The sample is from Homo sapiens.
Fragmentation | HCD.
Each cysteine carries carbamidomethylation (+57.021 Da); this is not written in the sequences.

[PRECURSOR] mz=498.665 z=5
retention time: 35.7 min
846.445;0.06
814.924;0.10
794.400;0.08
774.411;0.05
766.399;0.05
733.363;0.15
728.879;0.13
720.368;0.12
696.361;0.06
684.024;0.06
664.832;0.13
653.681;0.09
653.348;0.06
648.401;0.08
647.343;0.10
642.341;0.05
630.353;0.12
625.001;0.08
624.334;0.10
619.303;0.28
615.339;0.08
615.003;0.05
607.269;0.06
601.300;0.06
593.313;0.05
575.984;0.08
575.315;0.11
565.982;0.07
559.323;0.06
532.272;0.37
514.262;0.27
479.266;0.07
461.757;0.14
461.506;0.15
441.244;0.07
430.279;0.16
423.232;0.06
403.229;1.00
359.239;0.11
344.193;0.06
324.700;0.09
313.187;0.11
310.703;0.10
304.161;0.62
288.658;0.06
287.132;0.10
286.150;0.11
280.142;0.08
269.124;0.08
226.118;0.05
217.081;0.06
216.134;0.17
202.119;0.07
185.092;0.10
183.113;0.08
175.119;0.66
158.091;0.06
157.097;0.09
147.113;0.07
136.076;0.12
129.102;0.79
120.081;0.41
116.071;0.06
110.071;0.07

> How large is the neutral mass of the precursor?
The m/z less the proton mass (1.00728), all multiplied by 5, is 2488.289 Da.

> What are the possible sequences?
#1 PSKQYGLKMKTSRAFFSEVER (0.99)

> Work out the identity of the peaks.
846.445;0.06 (?)
814.924;0.10 (?)
794.400;0.08 (y13++)
774.411;0.05 (b7+)
766.399;0.05 (?)
733.363;0.15 (?)
728.879;0.13 (y12++)
720.368;0.12 (y12-NH3++)
696.361;0.06 (b18+++)
684.024;0.06 (?)
664.832;0.13 (y11++)
653.681;0.09 (b17+++ iso1)
653.348;0.06 (b17+++)
648.401;0.08 (?)
647.343;0.10 (?)
642.341;0.05 (?)
630.353;0.12 (?)
625.001;0.08 (?)
624.334;0.10 (b16+++)
619.303;0.28 (y5+)
615.339;0.08 (?)
615.003;0.05 (?)
607.269;0.06 (?)
601.300;0.06 (?)
593.313;0.05 (?)
575.984;0.08 (?)
575.315;0.11 (b15+++)
565.982;0.07 (?)
559.323;0.06 (?)
532.272;0.37 (y4+)
514.262;0.27 (y4-H2O+)
479.266;0.07 (?)
461.757;0.14 (?)
461.506;0.15 (?)
441.244;0.07 (b4+)
430.279;0.16 (?)
423.232;0.06 (b4-H2O+)
403.229;1.00 (y3+)
359.239;0.11 (?)
344.193;0.06 (int(SKQ))
324.700;0.09 (?)
313.187;0.11 (b3+)
310.703;0.10 (?)
304.161;0.62 (y2+)
288.658;0.06 (?)
287.132;0.10 (y2-NH3+)
286.150;0.11 (y2-H2O+)
280.142;0.08 (?)
269.124;0.08 (?)
226.118;0.05 (?)
217.081;0.06 (int(SE))
216.134;0.17 (int(SK))
202.119;0.07 (y3++)
185.092;0.10 (b2+)
183.113;0.08 (?)
175.119;0.66 (y1+)
158.091;0.06 (y1-NH3+)
157.097;0.09 (b3++)
147.113;0.07 (?)
136.076;0.12 (imm. Y)
129.102;0.79 (?)
120.081;0.41 (imm. F)
116.071;0.06 (?)
110.071;0.07 (?)

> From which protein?
Proliferation-associated protein 2G4 (PA2G4, Q9UQ80), residues 251 to 271.

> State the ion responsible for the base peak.
m/z 403.229 is due to y3+, that is, the last 3 residues (VER), charge 1+.

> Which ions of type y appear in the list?
y1, y2, y3, y4, y5, y11, y12 and y13.

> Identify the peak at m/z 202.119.
m/z 202.119 = y3++; the last 3 residues (VER), charge 2+.